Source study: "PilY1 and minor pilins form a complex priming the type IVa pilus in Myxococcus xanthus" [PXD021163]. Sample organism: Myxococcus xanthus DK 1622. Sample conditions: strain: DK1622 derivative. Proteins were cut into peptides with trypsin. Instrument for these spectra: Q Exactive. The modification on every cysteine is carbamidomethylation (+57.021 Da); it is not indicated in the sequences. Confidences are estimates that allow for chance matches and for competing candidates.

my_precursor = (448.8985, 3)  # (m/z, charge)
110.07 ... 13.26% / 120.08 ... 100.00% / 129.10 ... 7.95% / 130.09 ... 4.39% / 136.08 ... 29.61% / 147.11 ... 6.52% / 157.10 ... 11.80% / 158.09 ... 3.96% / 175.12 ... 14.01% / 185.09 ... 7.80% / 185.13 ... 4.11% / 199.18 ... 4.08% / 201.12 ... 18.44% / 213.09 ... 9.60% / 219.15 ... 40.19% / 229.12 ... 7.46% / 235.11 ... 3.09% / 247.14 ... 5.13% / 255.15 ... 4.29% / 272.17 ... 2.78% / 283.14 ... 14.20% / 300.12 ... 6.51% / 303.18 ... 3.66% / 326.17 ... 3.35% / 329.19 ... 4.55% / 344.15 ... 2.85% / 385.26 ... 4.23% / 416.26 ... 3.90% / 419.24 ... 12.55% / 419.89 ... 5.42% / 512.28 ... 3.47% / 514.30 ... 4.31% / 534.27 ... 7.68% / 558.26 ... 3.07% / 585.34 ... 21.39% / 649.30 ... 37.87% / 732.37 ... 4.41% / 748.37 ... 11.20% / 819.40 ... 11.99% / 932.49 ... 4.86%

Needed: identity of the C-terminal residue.
K, lysine.

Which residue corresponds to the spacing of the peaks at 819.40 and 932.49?
Observed 113.09, residue mass 113.08, matched to leucine or isoleucine (L/I).

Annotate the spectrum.
immonium H at 110.07; y(1)-H2O at 129.10; y(1)-NH3 at 130.09; immonium Y at 136.08; y(1) at 147.11; a(2) at 157.10; b(2) at 185.09; b(3) at 300.12; internal PDI at 326.17; y(11)+++ at 419.89; y(4) at 512.28; y(6) at 732.37; y(7) at 819.40; y(8) at 932.49

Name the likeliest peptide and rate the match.
SPDIISGYHLDK
Confidence: almost certain
Lower-ranked matches: nothing close